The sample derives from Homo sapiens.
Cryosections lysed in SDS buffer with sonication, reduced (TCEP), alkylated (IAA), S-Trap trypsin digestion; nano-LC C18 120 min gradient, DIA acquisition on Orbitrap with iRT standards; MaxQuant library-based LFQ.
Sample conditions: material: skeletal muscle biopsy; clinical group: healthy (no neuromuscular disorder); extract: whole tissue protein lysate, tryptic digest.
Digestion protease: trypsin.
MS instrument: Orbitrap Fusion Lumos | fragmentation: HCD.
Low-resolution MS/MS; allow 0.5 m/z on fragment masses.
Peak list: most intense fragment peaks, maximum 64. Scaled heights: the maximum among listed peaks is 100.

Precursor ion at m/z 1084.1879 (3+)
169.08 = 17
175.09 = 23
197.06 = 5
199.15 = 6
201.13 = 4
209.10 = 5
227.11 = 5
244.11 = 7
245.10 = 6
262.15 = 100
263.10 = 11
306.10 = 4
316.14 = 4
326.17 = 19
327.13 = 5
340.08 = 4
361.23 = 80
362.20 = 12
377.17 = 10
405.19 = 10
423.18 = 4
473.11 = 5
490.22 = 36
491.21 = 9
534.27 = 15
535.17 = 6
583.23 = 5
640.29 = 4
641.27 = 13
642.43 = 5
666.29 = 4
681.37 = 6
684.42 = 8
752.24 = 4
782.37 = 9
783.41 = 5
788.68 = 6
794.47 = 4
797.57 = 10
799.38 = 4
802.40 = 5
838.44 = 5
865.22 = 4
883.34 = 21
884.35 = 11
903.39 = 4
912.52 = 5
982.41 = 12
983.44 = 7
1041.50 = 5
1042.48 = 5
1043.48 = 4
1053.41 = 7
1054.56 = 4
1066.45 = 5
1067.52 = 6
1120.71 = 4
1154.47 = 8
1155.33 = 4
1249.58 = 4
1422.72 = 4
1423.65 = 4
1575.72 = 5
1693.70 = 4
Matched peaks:
  175.09 y1
  262.15 y2
  361.23 y3
  490.22 y4
  641.27 y5
  883.34 y7
  982.41 y8
  1053.41 y9
  1154.47 y10
  227.11 b2
  423.18 b4
  244.11 y2-H2O
  473.11 y4-NH3
  752.24 y6-H2O
  209.10 b2-H2O
  306.10 b3-H2O
  405.19 b4-H2O
  534.27 b5-H2O
  681.37 b6-H2O
  782.37 b7-H2O
  1249.58 b11-H2O
  797.57 b14-H2O++
  199.15 a2
  362.20 y3 M+1
  491.21 y4 M+1
  535.17 b5-H2O M+1
  642.43 y5 M+1
  783.41 b7-H2O M+1
  884.35 y7 M+1
  1054.56 y9 M+1
  1155.33 y10 M+1
Best match: EPPVEFTKPLEDQTVEEGATAVLEC(triox)EVSR
Estimated confidence: toss-up, 40%
Neutral mass: 3249.542 Da